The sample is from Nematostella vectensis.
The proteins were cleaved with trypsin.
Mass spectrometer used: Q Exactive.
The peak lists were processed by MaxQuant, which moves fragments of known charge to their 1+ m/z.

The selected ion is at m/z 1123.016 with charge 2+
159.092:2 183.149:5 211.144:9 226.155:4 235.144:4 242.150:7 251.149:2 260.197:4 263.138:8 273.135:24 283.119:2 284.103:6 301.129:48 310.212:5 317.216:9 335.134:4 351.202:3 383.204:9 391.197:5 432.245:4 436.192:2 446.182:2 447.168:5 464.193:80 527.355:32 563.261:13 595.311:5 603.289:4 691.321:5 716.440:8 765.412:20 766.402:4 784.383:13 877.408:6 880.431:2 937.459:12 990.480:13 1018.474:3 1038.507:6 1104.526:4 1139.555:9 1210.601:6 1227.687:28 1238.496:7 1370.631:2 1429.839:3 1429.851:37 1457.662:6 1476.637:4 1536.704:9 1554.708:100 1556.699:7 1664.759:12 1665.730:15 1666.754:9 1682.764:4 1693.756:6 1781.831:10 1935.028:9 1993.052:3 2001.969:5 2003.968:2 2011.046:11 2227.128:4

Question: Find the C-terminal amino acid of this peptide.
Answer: Lysine [K].

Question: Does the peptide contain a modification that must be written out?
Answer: Yes, the peptide has carbamidomethylation on C8.

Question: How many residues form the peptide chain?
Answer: Number of residues: 20.

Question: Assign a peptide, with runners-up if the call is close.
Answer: NWYVQPSC[Carbamidomethyl]ATTGDGLYDGLK (confidence 99%)

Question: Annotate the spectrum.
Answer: 159.092 = immonium W; 235.144 = int(YV-28); 260.197 = y2; 263.138 = int(YV); 273.135 = a2; 283.119 = b2-18; 284.103 = b2-17; 301.129 = b2; 317.216 = y3; 391.197 = int(YVQ); 432.245 = y4; 436.192 = a3; 446.182 = b3-18; 447.168 = b3-17; 464.193 = b3; 563.261 = b4; 595.311 = y5; 691.321 = b5; 765.412 = y7; 880.431 = y8; 937.459 = y9; 1038.507 = y10; 1139.555 = y11; 1210.601 = y12; 1370.631 = y13; 1457.662 = y14; 1536.704 = y15-18; 1554.708 = y15; 1664.759 = y16-18; 1665.730 = y16-17; 1682.764 = y16; 1781.831 = y17

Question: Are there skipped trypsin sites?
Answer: Missed sites: 0.